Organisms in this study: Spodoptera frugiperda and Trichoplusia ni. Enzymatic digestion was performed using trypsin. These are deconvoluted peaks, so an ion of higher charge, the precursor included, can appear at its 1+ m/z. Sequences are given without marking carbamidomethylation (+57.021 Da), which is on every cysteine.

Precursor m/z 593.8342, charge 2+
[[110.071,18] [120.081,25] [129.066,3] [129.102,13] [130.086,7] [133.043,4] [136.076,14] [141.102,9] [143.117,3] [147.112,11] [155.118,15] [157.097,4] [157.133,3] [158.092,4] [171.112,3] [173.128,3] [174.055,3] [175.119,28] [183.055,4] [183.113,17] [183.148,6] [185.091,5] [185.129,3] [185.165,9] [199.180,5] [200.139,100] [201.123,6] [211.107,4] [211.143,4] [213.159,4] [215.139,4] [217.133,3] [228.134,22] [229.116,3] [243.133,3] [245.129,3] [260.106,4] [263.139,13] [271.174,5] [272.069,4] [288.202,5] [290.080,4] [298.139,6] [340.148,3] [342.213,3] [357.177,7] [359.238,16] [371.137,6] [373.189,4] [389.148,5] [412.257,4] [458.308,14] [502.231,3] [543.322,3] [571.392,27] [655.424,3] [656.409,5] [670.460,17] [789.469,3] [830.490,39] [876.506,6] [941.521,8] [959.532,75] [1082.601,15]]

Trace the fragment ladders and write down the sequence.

Precursor (2+) at m/z 593.8342: neutral mass 1185.654 Da.

The y series goes from the C-terminus, and its starting value is water plus a proton (19.018):
y1 175.119: +156.101 = R
y2 288.202: +113.083 = L/I
y3 359.238: +71.036 = A
y4 458.308: +99.070 = V
y5 571.392: +113.084 = L/I
y6 670.460: +99.068 = V
y7 830.490: +160.030 = C(+57.02)
y8 959.532: +129.042 = E
Remainder from the last y ion to MH+: 227.13 = perhaps A + R, or L/I + N, or Q + V (order unknown)

b ladder, starting at 1.007 for a proton, read from the N-terminus:
b2 228.134: +227.127 = perhaps A + R, or L/I + N, or Q + V (order unknown)
b3 357.177: +129.043 = E

So far the sequence reads <227.127>ECVLVALR, with masses in place of the unread parts. Read L as L or I.

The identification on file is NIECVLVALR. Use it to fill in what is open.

NI weighs 227.127, for the gap of 227.127.
Calculated mass 1185.654 Da; observed 1185.654 Da.

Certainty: 0.99
Explained peaks: 175.119: y1; 288.202: y2; 359.238: y3; 458.308: y4; 571.392: y5; 670.460: y6; 830.490: y7; 959.532: y8; 228.134: b2; 357.177: b3; 158.092: y1-NH3; 271.174: y2-NH3; 342.213: y3-NH3; 941.521: y8-H2O; 211.107: b2-NH3; 340.148: b3-NH3; 200.139: a2; 143.117: internal-VA-CO; 157.133: internal-AL-CO; 171.112: internal-VA; 185.129: internal-AL; 185.165: internal-VL-CO; 213.159: internal-VL; 215.139: internal-IE-CO; 243.133: internal-IE; 260.106: internal-CV; 272.069: internal-EC-H2O; 290.080: internal-EC; 371.137: internal-ECV-H2O; 373.189: internal-CVL; 389.148: internal-ECV; 502.231: internal-IECV; 133.043: imm. C(cam)